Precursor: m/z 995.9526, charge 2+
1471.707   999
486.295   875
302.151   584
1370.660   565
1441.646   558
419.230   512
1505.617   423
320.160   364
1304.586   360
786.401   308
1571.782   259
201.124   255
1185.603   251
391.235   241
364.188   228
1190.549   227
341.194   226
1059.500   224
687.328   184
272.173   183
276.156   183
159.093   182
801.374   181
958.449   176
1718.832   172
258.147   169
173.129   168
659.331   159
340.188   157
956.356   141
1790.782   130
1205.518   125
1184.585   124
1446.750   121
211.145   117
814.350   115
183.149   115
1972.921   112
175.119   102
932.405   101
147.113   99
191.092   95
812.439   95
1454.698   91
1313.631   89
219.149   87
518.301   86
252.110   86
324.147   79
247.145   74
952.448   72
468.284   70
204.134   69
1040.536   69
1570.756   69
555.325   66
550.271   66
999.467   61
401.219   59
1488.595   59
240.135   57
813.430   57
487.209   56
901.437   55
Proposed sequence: SIYWHNMTGDGGGEPLEK
How sure: 99%
Modified residues: none
Calculated monoisotopic mass: 1989.8891 Da
Precursor error: +0.8 ppm
Cleavages seen: 13 of 17
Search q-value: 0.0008
From protein: Superoxide dismutase (sodF1, A0ABY3Z643)
Position in protein: 77-94
Protein's organism: Streptomyces rimosus
Neutral mass: 1989.891 Da
Residues the ladder does not order: G11-E14, P15-L16
Fragment annotation:
  147.113 y1
  159.093 W immonium
  173.129 a2
  183.149 int. PL-CO
  201.124 b2
  211.145 int. PL
  252.110 int. HN
  258.147 y2-H2O
  276.156 y2
  324.147 int. WH
  340.188 int. EPL
  364.188 b3
  468.284 y4-H2O
  486.295 y4
  487.209 int. YWH
  550.271 b4
  659.331 a5
  687.328 b5
  786.401 y8
  801.374 b6
  901.437 y9
  932.405 b7
  952.448 y17++
  958.449 y10
  1059.500 y11
  1190.549 y12
  1205.518 b10
  1304.586 y13
  1441.646 y14
  1488.595 b14-NH3
  1505.617 b14
  1790.782 y16

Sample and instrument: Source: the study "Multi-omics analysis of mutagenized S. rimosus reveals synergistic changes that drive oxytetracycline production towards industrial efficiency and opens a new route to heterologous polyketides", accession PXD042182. The sample originates from Streptomyces rimosus subsp. rimosus. The sample: material: cells. Peptides were produced with trypsin as the protease. Measured on Q Exactive HF. Multiply charged fragments may be listed at their singly charged m/z, since the data were charge-deconvoluted.